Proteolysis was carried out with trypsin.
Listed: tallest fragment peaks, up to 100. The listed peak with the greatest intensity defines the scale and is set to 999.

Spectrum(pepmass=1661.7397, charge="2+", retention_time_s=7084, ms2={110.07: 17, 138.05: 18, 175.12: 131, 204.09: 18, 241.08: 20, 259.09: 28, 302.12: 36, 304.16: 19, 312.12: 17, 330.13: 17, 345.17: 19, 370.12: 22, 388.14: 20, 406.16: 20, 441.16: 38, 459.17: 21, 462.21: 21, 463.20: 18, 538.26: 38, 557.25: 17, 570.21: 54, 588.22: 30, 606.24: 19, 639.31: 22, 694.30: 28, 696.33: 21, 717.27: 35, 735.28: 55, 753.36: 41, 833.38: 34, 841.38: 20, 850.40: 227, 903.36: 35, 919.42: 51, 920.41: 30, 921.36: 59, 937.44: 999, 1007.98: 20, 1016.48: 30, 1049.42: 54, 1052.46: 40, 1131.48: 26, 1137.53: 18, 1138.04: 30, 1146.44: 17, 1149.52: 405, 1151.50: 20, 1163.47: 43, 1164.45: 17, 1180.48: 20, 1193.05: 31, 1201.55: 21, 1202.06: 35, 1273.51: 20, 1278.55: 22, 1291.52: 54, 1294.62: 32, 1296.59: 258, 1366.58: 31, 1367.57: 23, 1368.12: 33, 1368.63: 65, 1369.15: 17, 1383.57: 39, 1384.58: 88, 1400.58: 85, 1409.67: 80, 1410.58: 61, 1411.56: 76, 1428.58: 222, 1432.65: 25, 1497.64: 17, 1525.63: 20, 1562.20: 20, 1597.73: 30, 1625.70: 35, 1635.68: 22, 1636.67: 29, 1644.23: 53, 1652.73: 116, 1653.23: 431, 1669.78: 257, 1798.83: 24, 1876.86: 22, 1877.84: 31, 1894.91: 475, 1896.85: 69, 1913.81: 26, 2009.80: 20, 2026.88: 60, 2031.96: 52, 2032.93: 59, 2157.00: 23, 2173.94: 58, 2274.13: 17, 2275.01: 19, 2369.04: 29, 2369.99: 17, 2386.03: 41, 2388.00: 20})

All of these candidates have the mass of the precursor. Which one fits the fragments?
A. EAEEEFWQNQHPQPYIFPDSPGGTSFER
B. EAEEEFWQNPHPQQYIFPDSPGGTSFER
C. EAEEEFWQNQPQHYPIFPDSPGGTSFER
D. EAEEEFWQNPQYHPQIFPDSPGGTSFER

Which one? A, EAEEEFWQNQHPQPYIFPDSPGGTSFER.

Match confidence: 98%
Assignments: 110.07 H immonium, 175.12 y1, 241.08 internal EE-H2O, 259.09 internal EE, 304.16 y2, 312.12 b3-H2O, 330.13 b3, 370.12 internal EEE-H2O, 388.14 internal EEE, 406.16 internal EEF, 441.16 b4-H2O, 459.17 b4, 462.21 internal FWQ, 538.26 y4, 557.25 internal WQNQ, 570.21 b5-H2O, 588.22 b5, 639.31 y5, 696.33 y6, 717.27 b6-H2O, 735.28 b6, 753.36 y7, 833.38 y8-NH3, 850.40 y8, 903.36 b7-H2O, 919.42 y9-H2O, 920.41 y9-NH3, 921.36 b7, 937.44 y9, 1007.98 y18-NH3++, 1016.48 y18++, 1049.42 b8, 1052.46 y10, 1137.53 y20++, 1146.44 b9-NH3, 1149.52 y11, 1163.47 b9, 1193.05 y21-NH3++, 1201.55 y21++, 1273.51 b10-H2O, 1291.52 b10, 1294.62 y22++, 1296.59 y12, 1368.12 y23++, 1368.63 y23++ isotope, 1384.58 b24-NH3++, 1400.58 a11, 1409.67 y13, 1410.58 b11-H2O, 1411.56 b11-NH3, 1428.58 b11, 1432.65 y24++, 1497.64 a12, 1525.63 b12, 1635.68 b13-H2O, 1636.67 b13-NH3, 1652.73 precursor-H2O++, 1653.23 precursor-NH3++, 1669.78 y15, 1876.86 y17-H2O, 1877.84 y17-NH3, 1894.91 y17, 1913.81 b15, 2026.88 b16, 2031.96 y18, 2173.94 b17, 2369.04 b19-NH3, 2386.03 b19